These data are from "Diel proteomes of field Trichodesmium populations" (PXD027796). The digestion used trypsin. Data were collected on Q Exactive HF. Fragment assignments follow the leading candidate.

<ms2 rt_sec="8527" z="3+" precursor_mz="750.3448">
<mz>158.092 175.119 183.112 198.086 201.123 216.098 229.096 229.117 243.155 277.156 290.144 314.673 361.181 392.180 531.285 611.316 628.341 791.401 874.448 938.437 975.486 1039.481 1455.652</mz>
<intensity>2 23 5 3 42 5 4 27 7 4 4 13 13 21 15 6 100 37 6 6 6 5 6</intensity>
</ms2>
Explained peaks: 175.119 [y1 +R], 290.144 [y2 +D], 361.181 [y3 +A], 531.285 [y5 +GI], 628.341 [y6 +P], 314.673 [y6++], 791.401 [y7 +Y], 938.437 [y8 +M(+15.99)], 1039.481 [y9 +T], 229.117 [b2 +DL], 392.180 [b3 +Y], 158.092 [y1-NH3], 611.316 [y6-NH3], 975.486 [y9-CH4SO], 201.123 [a2], 198.086 [internal NT-H2O], 216.098 [internal NT]
Hits:
#1 DLYANTVMSGGTTM(+15.99)YPGIADR - 98%
PTMs: oxidation on M14
Elemental formula: C95H149N25O34S2
Theoretical neutral mass: 2248.0140 Da
Explained intensity: 91%
Bonds covered: 10 of 20
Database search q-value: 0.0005
Measured neutral mass: 2248.013 Da
Residues the ladder does not order: D1-L2, A4-T12, G17-I18